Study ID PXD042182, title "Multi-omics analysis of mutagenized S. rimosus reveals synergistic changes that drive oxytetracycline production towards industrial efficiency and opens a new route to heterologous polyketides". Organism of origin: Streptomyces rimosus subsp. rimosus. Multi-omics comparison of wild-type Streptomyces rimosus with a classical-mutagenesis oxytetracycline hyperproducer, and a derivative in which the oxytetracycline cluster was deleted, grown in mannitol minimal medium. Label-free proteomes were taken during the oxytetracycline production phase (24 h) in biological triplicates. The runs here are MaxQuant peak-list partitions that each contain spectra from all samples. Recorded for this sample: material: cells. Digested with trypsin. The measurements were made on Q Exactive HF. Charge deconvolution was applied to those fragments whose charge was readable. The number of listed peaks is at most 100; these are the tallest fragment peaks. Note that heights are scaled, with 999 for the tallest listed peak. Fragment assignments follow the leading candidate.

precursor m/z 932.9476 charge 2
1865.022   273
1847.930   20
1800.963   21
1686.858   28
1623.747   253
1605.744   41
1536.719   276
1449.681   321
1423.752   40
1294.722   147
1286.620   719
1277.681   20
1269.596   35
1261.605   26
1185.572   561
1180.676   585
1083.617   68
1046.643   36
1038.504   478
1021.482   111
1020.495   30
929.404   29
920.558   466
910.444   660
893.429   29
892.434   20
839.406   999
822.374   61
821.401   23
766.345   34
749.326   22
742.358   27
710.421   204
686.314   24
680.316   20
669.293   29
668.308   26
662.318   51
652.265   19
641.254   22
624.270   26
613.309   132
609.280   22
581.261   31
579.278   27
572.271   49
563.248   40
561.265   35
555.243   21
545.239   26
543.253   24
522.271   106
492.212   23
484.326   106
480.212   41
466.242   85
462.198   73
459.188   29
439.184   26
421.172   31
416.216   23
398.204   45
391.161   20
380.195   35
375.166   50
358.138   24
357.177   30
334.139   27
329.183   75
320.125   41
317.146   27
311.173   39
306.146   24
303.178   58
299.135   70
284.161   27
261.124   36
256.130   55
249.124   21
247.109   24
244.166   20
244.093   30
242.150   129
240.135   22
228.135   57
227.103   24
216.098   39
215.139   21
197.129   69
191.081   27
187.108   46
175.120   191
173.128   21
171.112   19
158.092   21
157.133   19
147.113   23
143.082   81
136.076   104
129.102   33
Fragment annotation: 175.120 is y1, 303.178 is y2, 466.242 is y3, 613.309 is y4, 742.358 is y5, 839.406 is y6, 910.444 is y7, 1038.504 is y8, 1185.572 is y9, 1286.620 is y10, 1449.681 is y11, 1536.719 is y12, 1623.747 is y13, 143.082 is b2, 242.150 is b3, 329.183 is b4, 416.216 is b5, 579.278 is b6, 158.092 is y1-NH3, 821.401 is y6-H2O, 822.374 is y6-NH3, 892.434 is y7-H2O, 1020.495 is y8-H2O, 1021.482 is y8-NH3, 1269.596 is y10-NH3, 1605.744 is y13-H2O, 311.173 is b4-H2O, 398.204 is b5-H2O, 561.265 is b6-H2O, 662.318 is b7-H2O, 171.112 is internal AV, 187.108 is internal VS, 227.103 is internal PE, 249.124 is internal TF, 439.184 is internal SSYT, 136.076 is Imm-Y
Peptide: AAVSSYTFQAPEFYQR [99%]
Modified residues: none | Molecular formula: C86H121N21O26 | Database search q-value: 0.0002 | Source protein: Acetyltransferase (SRIMR7_27680, A0ABY3Z6K4) | Protein positions: 108-123 | Observed mass: 1863.881 Da